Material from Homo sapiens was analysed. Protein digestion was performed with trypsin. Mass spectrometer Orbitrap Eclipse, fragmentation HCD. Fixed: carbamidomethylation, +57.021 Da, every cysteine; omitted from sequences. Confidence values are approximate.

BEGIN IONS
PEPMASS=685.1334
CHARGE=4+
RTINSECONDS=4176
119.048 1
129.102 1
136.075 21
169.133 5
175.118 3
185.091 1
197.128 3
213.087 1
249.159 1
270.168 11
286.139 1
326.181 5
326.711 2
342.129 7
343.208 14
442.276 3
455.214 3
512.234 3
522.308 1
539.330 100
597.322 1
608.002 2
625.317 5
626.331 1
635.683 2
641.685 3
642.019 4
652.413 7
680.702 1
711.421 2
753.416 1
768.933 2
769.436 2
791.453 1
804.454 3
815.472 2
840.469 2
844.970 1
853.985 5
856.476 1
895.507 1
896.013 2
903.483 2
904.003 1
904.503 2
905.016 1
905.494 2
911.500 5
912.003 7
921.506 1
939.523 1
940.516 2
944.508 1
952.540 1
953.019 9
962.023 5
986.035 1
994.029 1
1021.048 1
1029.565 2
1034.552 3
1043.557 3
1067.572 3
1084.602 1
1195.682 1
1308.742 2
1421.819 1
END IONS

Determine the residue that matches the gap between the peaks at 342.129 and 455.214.
Observed difference: 113.085. Matching residue: leucine or isoleucine (L/I). Residue mass: 113.084.

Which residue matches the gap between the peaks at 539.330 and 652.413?
Gap of 113.083 observed, consistent with residue mass 113.084 for leucine or isoleucine (L/I).

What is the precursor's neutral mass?
By the relation M = (m/z − 1.00728) × 4, M is 2736.504 Da.

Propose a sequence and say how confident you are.
DPELGLKSVQKLLDAVDTYIPVPAR
Confidence: almost certain

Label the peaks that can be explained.
y1	175.118
y3	343.208
y4	442.276
y5	539.330
y5(2+)	270.168
y6	652.413
y6(2+)	326.711
y7	815.472
b2	213.087
b3	342.129
b4	455.214
b5	512.234
b6	625.317
b7	753.416
b10	1067.572
b12	1308.742
b13(2+)	711.421
b14(2+)	768.933
b15(2+)	804.454
b16(2+)	853.985
b17(2+)	911.500
b17(3+)	608.002
b18(2+)	962.023
b18(3+)	641.685
b19(2+)	1043.557
y3-17	326.181
y5-17	522.308
b9-18	921.506
b18-18(2+)	953.019
b19-18(2+)	1034.552
a2	185.091
a6	597.322
internal PV-28	169.133
internal PV	197.128
internal DAV	286.139
immonium Y	136.075
b18(3+) M+1	642.019
b14(2+) M+1	769.436
b17(2+) M+1	912.003